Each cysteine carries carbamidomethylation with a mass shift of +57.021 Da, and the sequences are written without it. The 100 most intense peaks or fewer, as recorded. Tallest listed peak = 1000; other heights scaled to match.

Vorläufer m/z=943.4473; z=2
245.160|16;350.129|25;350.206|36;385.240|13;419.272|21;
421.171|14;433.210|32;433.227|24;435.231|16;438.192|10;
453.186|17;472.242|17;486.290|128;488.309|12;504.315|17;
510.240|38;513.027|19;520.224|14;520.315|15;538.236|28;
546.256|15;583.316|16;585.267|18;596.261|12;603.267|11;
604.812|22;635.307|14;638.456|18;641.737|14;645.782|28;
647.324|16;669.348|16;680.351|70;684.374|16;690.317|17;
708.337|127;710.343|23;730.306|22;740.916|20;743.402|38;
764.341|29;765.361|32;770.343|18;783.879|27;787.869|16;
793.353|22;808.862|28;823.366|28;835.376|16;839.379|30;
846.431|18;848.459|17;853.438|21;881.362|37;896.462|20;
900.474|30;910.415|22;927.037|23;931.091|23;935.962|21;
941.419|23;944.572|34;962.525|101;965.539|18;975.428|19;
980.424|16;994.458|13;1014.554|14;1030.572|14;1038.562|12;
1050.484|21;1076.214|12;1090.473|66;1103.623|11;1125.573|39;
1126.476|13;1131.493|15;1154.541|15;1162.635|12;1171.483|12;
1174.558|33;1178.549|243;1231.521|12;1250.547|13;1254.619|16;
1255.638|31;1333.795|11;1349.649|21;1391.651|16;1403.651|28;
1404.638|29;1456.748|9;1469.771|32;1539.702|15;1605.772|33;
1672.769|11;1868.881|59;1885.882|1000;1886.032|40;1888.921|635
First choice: unassigned

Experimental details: The sample under study is from Mus musculus. Recorded for this sample: material: kidney. Digestion: trypsin. The instrument was timsTOF Pro. Fragment m/z values are singly charged equivalents where a charge could be assigned, and as recorded otherwise.